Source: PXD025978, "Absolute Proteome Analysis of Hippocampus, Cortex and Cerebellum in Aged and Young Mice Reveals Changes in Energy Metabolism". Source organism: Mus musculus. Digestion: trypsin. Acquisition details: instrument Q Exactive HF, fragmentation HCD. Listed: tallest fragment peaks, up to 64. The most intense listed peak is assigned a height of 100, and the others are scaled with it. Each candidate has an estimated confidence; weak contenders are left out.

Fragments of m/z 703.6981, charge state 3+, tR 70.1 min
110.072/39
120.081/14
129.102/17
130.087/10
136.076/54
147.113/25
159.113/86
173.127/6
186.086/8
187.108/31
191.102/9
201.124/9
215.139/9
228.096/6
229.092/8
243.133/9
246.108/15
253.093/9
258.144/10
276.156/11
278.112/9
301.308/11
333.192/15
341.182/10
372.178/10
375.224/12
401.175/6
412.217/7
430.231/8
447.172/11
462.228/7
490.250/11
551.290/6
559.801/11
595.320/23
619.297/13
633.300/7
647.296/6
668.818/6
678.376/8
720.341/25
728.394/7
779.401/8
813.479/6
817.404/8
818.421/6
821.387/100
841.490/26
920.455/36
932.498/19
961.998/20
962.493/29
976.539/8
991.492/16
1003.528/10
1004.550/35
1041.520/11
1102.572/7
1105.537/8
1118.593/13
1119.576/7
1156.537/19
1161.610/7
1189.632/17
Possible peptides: {"SVGGIRASLYNAVTTEDVEK": "99%"}
Modifications: none
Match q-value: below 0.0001
Protein: Phosphoserine aminotransferase (Psat1, Q99K85)
Organism: Mus musculus
Residues whose order the peaks leave open: S1-V2, G3-L9
Peak annotations:
147.113  y1
276.156  y2
375.224  y3
490.250  y4
619.297  y5
720.341  y6
821.387  y7
920.455  y8
991.492  y9
1105.537  y10
961.998  y18 2+
187.108  b2
841.490  b9
1004.550  b10
1118.593  b11
559.801  b11 2+
1189.632  b12
595.320  b12 2+
129.102  y1-H2O
130.087  y1-NH3
258.144  y2-H2O
551.290  b11-NH3 2+
159.113  a2
173.127  int(SL-CO)
186.086  int(NA)
201.124  int(SL)
278.112  int(YN)
447.172  int(TTED)
136.076  immonium Y
962.493  y18 2+ isotope